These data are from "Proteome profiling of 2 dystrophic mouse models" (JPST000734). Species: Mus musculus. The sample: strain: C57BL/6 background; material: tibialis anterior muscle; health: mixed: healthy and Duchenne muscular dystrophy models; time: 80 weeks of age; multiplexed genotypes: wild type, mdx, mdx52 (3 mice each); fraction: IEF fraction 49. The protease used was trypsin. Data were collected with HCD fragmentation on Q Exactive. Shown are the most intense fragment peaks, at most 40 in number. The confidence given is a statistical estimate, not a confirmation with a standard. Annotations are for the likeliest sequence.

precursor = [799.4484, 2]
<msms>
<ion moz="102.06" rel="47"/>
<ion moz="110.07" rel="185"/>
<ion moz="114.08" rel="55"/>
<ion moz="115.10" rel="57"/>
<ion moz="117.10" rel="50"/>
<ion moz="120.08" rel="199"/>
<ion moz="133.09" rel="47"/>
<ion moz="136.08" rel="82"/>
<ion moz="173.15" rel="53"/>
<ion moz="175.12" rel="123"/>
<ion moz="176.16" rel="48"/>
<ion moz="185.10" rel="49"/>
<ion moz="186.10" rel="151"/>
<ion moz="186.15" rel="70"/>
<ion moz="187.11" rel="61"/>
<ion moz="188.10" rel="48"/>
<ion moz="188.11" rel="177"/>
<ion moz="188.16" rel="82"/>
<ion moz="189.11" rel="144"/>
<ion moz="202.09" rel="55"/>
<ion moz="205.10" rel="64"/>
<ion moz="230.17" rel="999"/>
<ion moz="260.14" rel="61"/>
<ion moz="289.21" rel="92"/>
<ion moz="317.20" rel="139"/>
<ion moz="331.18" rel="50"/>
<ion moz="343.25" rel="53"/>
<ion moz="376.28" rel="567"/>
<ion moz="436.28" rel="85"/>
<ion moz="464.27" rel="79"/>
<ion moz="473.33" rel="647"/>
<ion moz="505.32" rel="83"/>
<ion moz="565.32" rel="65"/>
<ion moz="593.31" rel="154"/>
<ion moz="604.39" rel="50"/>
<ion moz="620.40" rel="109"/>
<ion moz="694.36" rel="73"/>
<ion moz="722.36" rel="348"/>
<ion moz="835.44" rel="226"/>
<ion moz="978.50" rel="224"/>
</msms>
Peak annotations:
m/z 376.28: y1
m/z 473.33: y2
m/z 620.40: y3
m/z 317.20: b1
m/z 464.27: b2
m/z 593.31: b3
m/z 722.36: b4
m/z 835.44: b5
m/z 978.50: b6
m/z 289.21: a1
m/z 436.28: a2
m/z 565.32: a3
m/z 694.36: a4
m/z 102.06: immonium E
m/z 120.08: immonium F
m/z 230.17: cleaved tag
What it could be:
  [+229.1629]-SFEELE[+14.0157]FPK[+229.1629] (90%)
Calculated monoisotopic mass: 1596.8805 Da
Explained intensity: 68%
Bond coverage: 8 of 8
Protein match: Phosphorylase b kinase regulatory subunit beta (Phkb, Q7TSH2)
Organism: Mus musculus
Observed mass: 1596.882 Da
Order not fixed by the main ion series: none